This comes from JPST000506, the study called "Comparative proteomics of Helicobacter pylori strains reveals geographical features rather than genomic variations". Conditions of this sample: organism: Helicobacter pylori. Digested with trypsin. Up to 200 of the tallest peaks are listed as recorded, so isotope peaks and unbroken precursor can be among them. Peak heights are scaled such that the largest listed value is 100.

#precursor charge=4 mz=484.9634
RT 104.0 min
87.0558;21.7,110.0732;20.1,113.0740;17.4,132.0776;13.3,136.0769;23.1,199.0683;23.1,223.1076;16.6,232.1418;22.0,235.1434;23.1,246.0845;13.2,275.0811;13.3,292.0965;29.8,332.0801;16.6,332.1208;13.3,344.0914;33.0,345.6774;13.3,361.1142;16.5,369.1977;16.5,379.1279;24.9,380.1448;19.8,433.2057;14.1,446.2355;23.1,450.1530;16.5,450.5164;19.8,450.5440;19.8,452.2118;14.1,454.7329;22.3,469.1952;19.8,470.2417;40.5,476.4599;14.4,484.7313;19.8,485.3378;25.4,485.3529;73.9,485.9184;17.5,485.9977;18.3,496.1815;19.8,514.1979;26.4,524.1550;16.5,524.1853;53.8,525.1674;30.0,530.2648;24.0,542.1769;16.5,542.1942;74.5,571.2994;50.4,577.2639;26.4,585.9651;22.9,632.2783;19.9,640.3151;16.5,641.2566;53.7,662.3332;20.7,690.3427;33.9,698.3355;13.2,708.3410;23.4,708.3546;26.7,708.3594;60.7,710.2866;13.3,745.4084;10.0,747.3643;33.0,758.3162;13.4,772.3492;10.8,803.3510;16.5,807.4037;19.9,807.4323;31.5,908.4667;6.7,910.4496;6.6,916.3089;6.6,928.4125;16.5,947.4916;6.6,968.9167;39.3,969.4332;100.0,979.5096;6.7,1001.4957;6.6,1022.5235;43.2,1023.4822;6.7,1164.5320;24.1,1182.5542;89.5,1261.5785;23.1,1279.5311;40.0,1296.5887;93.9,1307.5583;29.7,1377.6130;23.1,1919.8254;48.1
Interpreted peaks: y2 232.1418, y3 369.1977, y4 470.2417, y5 571.2994, y6 708.3546, y7 807.4323, y8 908.4667, y8++ 454.7329, y9 1022.5235, y10 1182.5542, y11 1296.5887, y12++ 698.3355, b2 292.0965, b3 379.1279, b4 542.1942, b5 641.2566, y6-H2O 690.3427, y6-H2O++ 345.6774, y8-NH3++ 446.2355, y10-H2O 1164.5320, y11-NH3 1279.5311, y12-H2O 1377.6130, b3-H2O 361.1142, b4-H2O 524.1853, b5-CH4SO 577.2639, a4 514.1979, precursor++ 968.9167, internal-NC[+57.0215] 275.0811, immonium N 87.0558, immonium H 110.0732, immonium Y 136.0769
Sequence: [+57.0215]-M[+15.9949]SSYVNC[+57.0215]NTVHTTHGR
Confidence: medium, 70%
Neutral mass: 1935.824 Da